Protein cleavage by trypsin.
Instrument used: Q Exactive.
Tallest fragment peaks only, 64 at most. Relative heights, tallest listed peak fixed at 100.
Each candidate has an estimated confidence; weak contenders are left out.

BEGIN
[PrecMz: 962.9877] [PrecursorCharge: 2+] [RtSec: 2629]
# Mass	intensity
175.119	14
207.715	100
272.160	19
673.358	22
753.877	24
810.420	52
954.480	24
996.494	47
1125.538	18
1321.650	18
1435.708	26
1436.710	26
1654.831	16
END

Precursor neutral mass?
1923.961 Da. Working: subtract the proton mass 1.00728 from the m/z, then multiply by 2.

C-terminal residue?
Arginine, R.

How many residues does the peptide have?
A total of 18 residues.

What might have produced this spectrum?
1) LGTFAGGPVEWHNGDIVR: very strong, 99%

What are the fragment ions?
| m/z | ion |
|---|---|
| 810.42 | y7 |
| 996.49 | y8 |
| 1436.71 | y13 M+1 |
| 1435.71 | y13 |
| 954.48 | precursor-NH3²⁺ |
| 753.88 | y14²⁺ |
| 673.36 | y6 |
| 272.16 | b3 |
| 1125.54 | y9 |
| 1321.65 | y11 |
| 175.12 | y1 |

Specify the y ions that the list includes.
y1, y6, y7, y8, y9, y11, y13 and y14.